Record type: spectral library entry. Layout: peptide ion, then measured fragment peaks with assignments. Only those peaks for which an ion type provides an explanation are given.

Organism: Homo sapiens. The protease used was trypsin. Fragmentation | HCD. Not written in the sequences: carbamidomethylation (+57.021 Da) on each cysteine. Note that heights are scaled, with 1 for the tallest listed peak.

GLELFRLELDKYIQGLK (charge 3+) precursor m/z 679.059
[
- 101.071	0.06 Q immonium
- 102.055	0.11 E immonium
- 120.081	0.34 F immonium
- 129.103	0.59 y1-H2O
- 130.087	0.19 y1-NH3
- 136.076	0.36 Y immonium
- 143.118	1.00 a2
- 147.113	0.23 y1
- 171.113	0.30 b2
- 186.088	0.05 internal QG
- 215.139	0.10 internal LE-CO
- 242.151	0.06 internal IQ
- 243.133	0.06 internal LE
- 260.198	0.07 y2
- 299.171	0.09 internal IQG
- 300.154	0.09 b3
- 317.218	0.15 y3
- 427.268	0.07 y4-H2O
- 428.251	0.13 y4-NH3
- 445.277	0.09 y4
- 546.302	0.05 internal ELFR
- 558.362	0.13 y5
- 716.411	0.07 b6
- 721.425	0.15 y6
- 730.402	0.04 b12-H2O^2
- 739.419	0.05 b12^2
- 811.971	0.07 y13^2
- 849.523	0.08 y7
- 868.514	0.10 y14^2
- 924.519	0.04 y15-NH3^2
- 930.546	0.05 a8
- 933.035	0.12 y15^2
- 958.536	0.10 b8
- 1186.652	0.08 b10
]
Probability: 0.99